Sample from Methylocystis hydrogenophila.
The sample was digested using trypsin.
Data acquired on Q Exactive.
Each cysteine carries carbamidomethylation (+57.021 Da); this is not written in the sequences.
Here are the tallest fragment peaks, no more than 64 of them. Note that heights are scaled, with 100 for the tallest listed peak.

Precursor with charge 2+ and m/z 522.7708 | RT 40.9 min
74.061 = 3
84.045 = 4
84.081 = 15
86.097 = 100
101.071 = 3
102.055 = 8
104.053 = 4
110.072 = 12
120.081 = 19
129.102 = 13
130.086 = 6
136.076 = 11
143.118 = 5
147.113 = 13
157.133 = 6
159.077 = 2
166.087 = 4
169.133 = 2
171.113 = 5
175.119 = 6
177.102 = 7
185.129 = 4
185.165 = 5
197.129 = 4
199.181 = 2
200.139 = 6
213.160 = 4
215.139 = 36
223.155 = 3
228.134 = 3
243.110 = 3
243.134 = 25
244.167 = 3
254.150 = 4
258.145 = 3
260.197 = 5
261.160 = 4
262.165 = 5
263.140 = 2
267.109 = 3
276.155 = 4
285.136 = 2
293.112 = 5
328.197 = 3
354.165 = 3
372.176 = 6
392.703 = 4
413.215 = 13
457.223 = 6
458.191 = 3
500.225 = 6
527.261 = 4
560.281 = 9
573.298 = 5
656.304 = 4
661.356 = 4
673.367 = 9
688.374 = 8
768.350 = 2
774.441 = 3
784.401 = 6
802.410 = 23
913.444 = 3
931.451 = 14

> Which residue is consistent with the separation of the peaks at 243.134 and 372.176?
The observed gap, 129.042, agrees with the residue mass of glutamate (E), 129.043.

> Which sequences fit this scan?
LEELFHEK
Estimated confidence: high
Competing matches: none close

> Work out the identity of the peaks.
immonium E-H2O at 84.045, immonium K-NH3 at 84.081, immonium L/I at 86.097, immonium E at 102.055, immonium H at 110.072, immonium F at 120.081, y1-H2O at 129.102, y1-NH3 at 130.086, y1 at 147.113, a2 at 215.139, b2 at 243.134, y2-H2O at 258.145, int. LF at 261.160, int. HE at 267.109, y2 at 276.155, int. FH at 285.136, b3-H2O at 354.165, b3 at 372.176, y6-H2O(2+) at 392.703, y3 at 413.215, y7-H2O(2+) at 457.223, int. ELFH at 527.261, y4 at 560.281, y5 at 673.367, y6-H2O at 784.401, y6 at 802.410, y7-H2O at 913.444, y7 at 931.451